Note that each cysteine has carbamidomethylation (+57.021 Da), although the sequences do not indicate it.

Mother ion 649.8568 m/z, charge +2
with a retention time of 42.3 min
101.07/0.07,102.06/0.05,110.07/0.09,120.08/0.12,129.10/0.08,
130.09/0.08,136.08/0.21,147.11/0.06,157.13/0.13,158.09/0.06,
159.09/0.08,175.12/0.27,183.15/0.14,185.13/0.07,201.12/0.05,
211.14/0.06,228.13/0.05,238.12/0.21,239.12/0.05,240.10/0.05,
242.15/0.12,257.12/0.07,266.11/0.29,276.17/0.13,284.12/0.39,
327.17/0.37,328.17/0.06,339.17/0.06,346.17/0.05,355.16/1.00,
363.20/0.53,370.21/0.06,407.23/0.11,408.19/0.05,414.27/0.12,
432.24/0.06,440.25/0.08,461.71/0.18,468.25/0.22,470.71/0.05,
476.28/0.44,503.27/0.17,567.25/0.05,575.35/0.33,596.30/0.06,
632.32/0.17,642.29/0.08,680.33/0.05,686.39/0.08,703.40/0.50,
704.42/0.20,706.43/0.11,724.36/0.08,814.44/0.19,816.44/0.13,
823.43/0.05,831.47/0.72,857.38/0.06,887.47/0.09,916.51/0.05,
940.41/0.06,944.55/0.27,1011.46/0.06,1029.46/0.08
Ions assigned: 175.12 (y1), 276.17 (y2), 363.20 (y3), 476.28 (y4), 575.35 (y5), 703.40 (y6), 831.47 (y7), 944.55 (y8), 284.12 (b3), 355.16 (b4), 468.25 (b5), 596.30 (b6), 724.36 (b7), 823.43 (b8), 158.09 (y1-NH3), 346.17 (y3-NH3), 814.44 (y7-NH3), 407.23 (y7-H2O(2+)), 266.11 (b3-H2O), 327.17 (a4), 440.25 (a5), 157.13 (internal AL-CO), 185.13 (internal AL), 201.12 (internal LS), 228.13 (internal QV), 242.15 (internal LQ), 257.12 (internal QQ), 370.21 (internal LQQ), 101.07 (immonium Q)
Proposed sequence: [Gln->pyro-Glu]-QTAALQQVLSTR
Probability correct: 99%
Theoretical neutral mass: 1297.6990 Da
Backbone bonds with an ion: 9 of 11
From protein: Mediator of RNA polymerase II transcription subunit 16 (MED16, Q9Y2X0)
Organism: Homo sapiens
Precursor neutral mass: 1297.699 Da
Order not fixed by the main ion series: Q1-A3

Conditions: The sample analysed here came from Homo sapiens. Sample details: run type: fraction series; strain: HCCLM3; material: cells; health: hepatocellular carcinoma; method: Q Exactive, data-dependent LC-MS/MS. Fragmentation: HCD.